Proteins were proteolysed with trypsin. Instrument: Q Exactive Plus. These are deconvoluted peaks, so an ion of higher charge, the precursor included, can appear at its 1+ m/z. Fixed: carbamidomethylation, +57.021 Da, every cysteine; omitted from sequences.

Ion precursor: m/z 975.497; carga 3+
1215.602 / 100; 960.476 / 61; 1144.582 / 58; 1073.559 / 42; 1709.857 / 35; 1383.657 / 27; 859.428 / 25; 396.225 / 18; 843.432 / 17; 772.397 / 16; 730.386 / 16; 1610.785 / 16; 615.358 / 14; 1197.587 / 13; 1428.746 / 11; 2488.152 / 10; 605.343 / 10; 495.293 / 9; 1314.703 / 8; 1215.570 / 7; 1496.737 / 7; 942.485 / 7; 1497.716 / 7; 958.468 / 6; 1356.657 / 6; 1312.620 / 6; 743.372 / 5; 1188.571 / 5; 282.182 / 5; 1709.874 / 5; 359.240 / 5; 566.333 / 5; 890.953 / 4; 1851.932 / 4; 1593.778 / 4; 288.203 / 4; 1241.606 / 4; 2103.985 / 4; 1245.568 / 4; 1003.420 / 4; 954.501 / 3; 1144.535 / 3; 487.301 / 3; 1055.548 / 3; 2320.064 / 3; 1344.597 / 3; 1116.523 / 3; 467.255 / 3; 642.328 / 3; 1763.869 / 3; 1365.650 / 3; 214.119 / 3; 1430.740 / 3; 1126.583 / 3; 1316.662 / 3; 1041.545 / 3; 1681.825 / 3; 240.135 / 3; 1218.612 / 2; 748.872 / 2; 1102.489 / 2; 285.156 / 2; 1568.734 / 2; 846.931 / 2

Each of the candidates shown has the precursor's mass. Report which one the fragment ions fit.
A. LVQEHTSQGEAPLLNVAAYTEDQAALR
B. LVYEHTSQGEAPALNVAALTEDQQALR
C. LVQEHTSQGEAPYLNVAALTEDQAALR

B, LVYEHTSQGEAPALNVAALTEDQQALR.

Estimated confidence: very strong
Peak annotations: internal NV (214.119); internal APA (240.135); internal PAL (282.182); internal NVA (285.156); y2 (288.203); y3 (359.240); internal PALN (396.225); y4 (487.301); internal PALNV (495.293); internal PALNVA (566.333); y5 (615.358); b5 (642.328); y6 (730.386); b6 (743.372); b14++ (748.872); y7 (859.428); b17++ (890.953); b8 (958.468); y8 (960.476); y9-H2O (1055.548); y9 (1073.559); y10-H2O (1126.583); b10 (1144.535); y10 (1144.582); b11 (1215.570); b12 (1312.620); y12 (1314.703); y25++ (1356.657); b13-H2O (1365.650); b13 (1383.657); y13 (1428.746); b14 (1496.737); b15-NH3 (1593.778); b15 (1610.785); b16 (1709.857); b17-NH3 (1763.869); b18 (1851.932)